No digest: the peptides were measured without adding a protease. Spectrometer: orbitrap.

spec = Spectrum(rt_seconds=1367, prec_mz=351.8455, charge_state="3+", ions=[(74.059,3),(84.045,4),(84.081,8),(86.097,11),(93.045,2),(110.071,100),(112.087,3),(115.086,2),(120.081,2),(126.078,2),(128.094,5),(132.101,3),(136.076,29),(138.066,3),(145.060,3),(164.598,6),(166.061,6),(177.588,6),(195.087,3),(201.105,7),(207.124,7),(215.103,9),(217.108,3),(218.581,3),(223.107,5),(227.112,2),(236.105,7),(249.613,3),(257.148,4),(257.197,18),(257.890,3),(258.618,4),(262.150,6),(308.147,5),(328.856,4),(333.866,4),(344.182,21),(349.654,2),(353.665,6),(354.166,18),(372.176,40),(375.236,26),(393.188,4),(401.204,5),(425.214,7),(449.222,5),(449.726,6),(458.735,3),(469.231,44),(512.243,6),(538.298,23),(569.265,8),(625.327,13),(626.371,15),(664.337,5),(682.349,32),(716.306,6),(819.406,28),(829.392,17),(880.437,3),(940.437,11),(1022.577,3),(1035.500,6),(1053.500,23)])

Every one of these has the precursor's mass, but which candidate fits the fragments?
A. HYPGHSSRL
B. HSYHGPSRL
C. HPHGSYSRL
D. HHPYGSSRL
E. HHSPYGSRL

HPHGSYSRL, option C. The b and y ion matches total 3 for A, 3 for B, 10 for C, 6 for D and 4 for E.

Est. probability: 99%
Fragment assignments: immonium L/I at 86.097; immonium H at 110.071; immonium R-NH3 at 112.087; y1+ at 132.101; immonium Y at 136.076; internal GS at 145.060; b3-H2O++ at 177.588; internal HG at 195.087; a2+ at 207.124; b4++ at 215.103; b2-H2O+ at 217.108; b5-H2O++ at 249.613; b5++ at 258.618; a3+ at 344.182; b3-H2O+ at 354.166; b3+ at 372.176; y3+ at 375.236; y7-H2O++ at 401.204; y8-H2O++ at 449.726; y8++ at 458.735; y4+ at 538.298; y5+ at 625.327; y6-H2O+ at 664.337; y6+ at 682.349; y7+ at 819.406